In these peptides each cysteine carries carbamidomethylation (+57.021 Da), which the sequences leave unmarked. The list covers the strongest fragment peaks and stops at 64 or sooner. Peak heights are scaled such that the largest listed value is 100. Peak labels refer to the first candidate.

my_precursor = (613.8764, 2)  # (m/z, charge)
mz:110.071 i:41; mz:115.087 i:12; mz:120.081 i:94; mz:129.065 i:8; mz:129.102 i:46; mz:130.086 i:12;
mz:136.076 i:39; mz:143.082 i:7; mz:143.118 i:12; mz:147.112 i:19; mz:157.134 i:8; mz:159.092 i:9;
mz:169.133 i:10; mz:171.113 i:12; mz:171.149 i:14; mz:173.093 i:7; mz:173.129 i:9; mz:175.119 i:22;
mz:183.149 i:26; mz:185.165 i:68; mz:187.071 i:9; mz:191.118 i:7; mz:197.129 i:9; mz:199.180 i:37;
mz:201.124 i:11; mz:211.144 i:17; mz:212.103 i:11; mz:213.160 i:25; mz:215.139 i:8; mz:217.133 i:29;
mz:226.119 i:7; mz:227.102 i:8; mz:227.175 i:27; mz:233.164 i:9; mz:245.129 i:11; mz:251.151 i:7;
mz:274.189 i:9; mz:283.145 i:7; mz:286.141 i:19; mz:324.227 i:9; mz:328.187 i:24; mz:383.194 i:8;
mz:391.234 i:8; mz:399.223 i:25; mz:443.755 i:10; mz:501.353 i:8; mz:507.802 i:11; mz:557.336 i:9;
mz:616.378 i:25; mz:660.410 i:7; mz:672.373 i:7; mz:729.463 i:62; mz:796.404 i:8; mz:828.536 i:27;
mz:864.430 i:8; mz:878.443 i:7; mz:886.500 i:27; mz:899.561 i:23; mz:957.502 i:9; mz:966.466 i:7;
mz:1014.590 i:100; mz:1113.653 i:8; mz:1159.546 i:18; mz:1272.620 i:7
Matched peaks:
- 147.11: y1+ +K
- 501.35: y4+ +VVR
- 616.38: y5+ +D
- 729.46: y6+ +L
- 828.54: y7+ +V
- 899.56: y8+ +A
- 1014.59: y9+ +D
- 507.80: y9++
- 1113.65: y10+ +V
- 557.34: y10++
- 213.16: b2+ +LV
- 328.19: b3+ +D
- 399.22: b4+ +A
- 129.10: y1-H2O+
- 130.09: y1-NH3+
- 185.17: a2+
- 286.14: int(VDA)
Leading candidate: LVDAVLDVVRK, probability 99%
Modified residues: none | Explained intensity: 43% | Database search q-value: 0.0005 | Precursor neutral mass: 1225.738 Da

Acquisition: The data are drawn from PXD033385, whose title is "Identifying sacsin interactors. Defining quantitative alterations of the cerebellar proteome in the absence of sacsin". The study's record names Homo sapiens and Mus musculus. Experimental condition: strain: C57BL/6; material: cerebellum; genotype: wild type; extract: whole tissue lysate (8 M urea); method: Orbitrap Exploris 480. Proteins were proteolysed with trypsin. Peptides were fragmented with HCD.